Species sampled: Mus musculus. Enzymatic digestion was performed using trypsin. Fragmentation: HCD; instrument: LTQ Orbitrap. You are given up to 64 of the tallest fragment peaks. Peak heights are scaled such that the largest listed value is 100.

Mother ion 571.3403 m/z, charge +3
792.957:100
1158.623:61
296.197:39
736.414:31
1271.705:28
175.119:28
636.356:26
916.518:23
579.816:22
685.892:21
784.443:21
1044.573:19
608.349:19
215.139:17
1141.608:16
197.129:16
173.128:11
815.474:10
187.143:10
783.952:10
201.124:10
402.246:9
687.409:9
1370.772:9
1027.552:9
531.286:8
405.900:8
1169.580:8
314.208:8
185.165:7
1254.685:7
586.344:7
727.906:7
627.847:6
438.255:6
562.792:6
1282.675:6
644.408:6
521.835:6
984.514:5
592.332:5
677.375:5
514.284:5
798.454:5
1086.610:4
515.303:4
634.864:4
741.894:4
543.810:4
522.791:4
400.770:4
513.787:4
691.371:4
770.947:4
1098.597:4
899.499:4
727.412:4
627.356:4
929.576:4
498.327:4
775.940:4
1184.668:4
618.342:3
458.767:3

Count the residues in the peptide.
14 residues long.

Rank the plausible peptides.
* (me2)-VLTVINQTQK(me2)ENLR (strong, 90%)

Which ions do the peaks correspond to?
173.128 is internal TV-CO, 175.119 is y1, 187.143 is internal LT-CO, 197.129 is internal LT-H2O, 201.124 is internal TV, 215.139 is internal LT, 296.197 is internal LTV-H2O, 314.208 is internal LTV, 402.246 is y3, 458.767 is y7++, 513.787 is y8-H2O++, 514.284 is y8-NH3++, 522.791 is y8++, 531.286 is y4, 579.816 is y9++, 627.356 is y10-H2O++, 627.847 is y10-NH3++, 636.356 is y10++, 677.375 is y11-NH3++, 685.892 is y11++, 687.409 is y5, 727.412 is y12-H2O++, 727.906 is y12-NH3++, 736.414 is y12++, 783.952 is y13-H2O++, 784.443 is y13-NH3++, 792.957 is y13++, 798.454 is y6-NH3, 815.474 is y6, 899.499 is y7-NH3, 916.518 is y7, 1027.552 is y8-NH3, 1044.573 is y8, 1158.623 is y9, 1254.685 is y10-NH3, 1271.705 is y10, 1370.772 is y11

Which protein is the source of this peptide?
Large ribosomal subunit protein uL29 (Rpl35, Q6ZWV7), residues 57 to 70.